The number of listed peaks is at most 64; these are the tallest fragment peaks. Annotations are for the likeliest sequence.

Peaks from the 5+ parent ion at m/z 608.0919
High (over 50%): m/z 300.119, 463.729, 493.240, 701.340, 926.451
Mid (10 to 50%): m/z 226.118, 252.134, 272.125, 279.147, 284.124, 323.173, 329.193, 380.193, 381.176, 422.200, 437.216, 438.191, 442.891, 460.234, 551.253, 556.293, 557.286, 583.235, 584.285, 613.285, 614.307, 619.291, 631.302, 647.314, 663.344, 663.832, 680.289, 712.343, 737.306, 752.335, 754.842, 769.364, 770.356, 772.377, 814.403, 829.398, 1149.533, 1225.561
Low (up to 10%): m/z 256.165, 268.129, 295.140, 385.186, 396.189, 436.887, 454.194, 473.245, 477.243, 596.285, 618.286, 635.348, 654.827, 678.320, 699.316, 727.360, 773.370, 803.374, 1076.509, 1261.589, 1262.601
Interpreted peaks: 329.193 y3, 460.234 y4, 557.286 y5, 279.147 y5++, 614.307 y6, 701.340 y7, 772.377 y8, 829.398 y9, 926.451 y10, 463.729 y10++, 1225.561 y13, 613.285 y13++, 754.842 y16++, 803.374 y17++, 663.344 b8, 323.173 b4-H2O, 256.165 a3, 635.348 a8, 226.118 int PQ, 252.134 int GPP, 268.129 int P(+15.99)GP, 284.124 int PGE, 300.119 int GEP(+15.99), 380.193 int PGPQ, 381.176 int PPGE, 437.216 int PGPQG, 454.194 int PGEP(+15.99)G, 477.243 int PPGAPG, 493.240 int P(+15.99)GPPGA, 583.235 int PGEP(+15.99)GE, 584.285 int PGPQGF
Plausible peptides:
#1 GLP(+15.99)GPPGAPGPQGFQGPPGEP(+15.99)GEPGASGPMGPR, speculative, 25%
#2 GLPGPP(+15.99)GAPGPQGFQGPPGEP(+15.99)GEPGASGPMGPR, speculative, 10%

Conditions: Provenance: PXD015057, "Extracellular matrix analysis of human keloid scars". This one is from Homo sapiens. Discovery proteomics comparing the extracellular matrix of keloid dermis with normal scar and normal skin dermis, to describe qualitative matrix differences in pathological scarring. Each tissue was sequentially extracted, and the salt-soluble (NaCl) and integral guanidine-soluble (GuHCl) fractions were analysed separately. The sample: material: dermis (de-epithelialized skin); extract: 4 M guanidine hydrochloride (integral ECM fraction). Proteins were proteolysed with trypsin. Acquisition instrument: Q Exactive.